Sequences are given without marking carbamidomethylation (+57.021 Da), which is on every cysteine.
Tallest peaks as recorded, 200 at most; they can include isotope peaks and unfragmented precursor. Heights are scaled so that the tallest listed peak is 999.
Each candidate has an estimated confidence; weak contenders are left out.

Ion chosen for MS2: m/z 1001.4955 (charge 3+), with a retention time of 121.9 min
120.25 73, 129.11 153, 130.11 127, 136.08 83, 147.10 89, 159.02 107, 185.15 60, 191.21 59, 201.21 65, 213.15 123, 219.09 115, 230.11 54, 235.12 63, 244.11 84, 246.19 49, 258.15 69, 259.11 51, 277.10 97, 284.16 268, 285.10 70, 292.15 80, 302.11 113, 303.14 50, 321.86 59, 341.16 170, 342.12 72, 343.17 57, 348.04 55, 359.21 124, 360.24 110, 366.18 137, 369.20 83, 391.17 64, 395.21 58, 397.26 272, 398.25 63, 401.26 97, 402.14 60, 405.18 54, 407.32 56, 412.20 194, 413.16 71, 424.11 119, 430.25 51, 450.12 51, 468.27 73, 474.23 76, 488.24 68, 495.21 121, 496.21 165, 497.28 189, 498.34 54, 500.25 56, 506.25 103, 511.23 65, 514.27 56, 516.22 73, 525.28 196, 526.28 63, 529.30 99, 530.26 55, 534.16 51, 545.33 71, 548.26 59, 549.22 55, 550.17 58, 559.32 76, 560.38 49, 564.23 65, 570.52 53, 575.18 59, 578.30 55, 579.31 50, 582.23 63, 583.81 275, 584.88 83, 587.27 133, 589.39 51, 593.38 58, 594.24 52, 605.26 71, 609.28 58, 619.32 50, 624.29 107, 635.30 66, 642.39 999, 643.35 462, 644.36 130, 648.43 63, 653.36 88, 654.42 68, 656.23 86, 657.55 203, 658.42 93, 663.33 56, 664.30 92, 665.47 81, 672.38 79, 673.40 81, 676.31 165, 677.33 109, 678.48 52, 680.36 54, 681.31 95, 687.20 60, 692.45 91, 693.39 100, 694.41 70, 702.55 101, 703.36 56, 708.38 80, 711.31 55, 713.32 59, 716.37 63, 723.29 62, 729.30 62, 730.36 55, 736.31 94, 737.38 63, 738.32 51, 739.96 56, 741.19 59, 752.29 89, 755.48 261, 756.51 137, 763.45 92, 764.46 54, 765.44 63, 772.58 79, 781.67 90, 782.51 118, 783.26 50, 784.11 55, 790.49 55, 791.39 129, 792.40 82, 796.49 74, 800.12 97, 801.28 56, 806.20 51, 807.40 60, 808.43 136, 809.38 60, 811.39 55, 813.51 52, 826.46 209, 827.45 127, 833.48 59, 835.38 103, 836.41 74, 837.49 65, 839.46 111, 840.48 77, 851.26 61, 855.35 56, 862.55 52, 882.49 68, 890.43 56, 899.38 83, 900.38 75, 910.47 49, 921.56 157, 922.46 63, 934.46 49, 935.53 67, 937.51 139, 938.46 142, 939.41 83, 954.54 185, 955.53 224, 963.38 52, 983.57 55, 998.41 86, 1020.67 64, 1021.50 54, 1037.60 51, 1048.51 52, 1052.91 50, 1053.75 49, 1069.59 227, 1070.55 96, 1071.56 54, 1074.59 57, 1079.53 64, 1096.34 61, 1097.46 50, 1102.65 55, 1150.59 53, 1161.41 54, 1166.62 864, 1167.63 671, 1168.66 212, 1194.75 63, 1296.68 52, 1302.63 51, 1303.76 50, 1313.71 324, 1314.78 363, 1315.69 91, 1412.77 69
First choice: FAM(+15.99)EM(+15.99)SAVVYKDWVFPDQALPADLVK - 99%
Error: +1.4 ppm
Bonds covered: 21 of 25
Protein match: Linoleate 9S-lipoxygenase A (LOX1.1, P38415)
Residues: 584-609
Organism: Solanum lycopersicum
Observed mass: 3001.465 Da
Order not fixed by the main ion series: F1-A2, M5-S6, A7-V8, K11-D12
Annotated peaks: y1 at 147.10, y2 at 246.19, y3 at 359.21, y4 at 474.23, y5 at 545.33, y6 at 642.39, y7 at 755.48, y8 at 826.46, y9 at 954.54, y10 at 1069.59, y11 at 1166.62, y11^2+ at 583.81, y12 at 1313.71, y12^2+ at 657.55, y13 at 1412.77, y14^2+ at 800.12, y16^2+ at 921.56, b2 at 219.09, b3 at 366.18, b4 at 495.21, b6 at 729.30, b8 at 899.38, b9 at 998.41, b10 at 1161.41, y1-H2O at 129.11, y9-NH3 at 937.51, b5-H2O or y6-H2O at 624.29, imm Y at 136.08, imm W at 159.02, y6 iso1 at 643.35, y7 iso1 at 756.51, y8 iso1 at 827.45, y10 iso1 at 1070.55, y11 iso1 at 1167.63

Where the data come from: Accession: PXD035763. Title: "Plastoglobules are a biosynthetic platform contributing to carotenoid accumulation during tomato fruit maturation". Organism(s): Solanum lycopersicum. Plastoglobules were isolated from chloroplasts of mature green tomato fruit and chromoplasts of ripe red fruit. Their proteomes were compared to test whether chromoplast plastoglobules act as a carotenoid biosynthesis platform. Two independent biological replicates were analysed per plastid type. Conditions of this sample: strain: Micro-Tom; material: fruit plastoglobules. Proteins were digested with trypsin. The experiment used Orbitrap Exploris 480 as its mass spectrometer. Fragment tolerance: 0.5 m/z.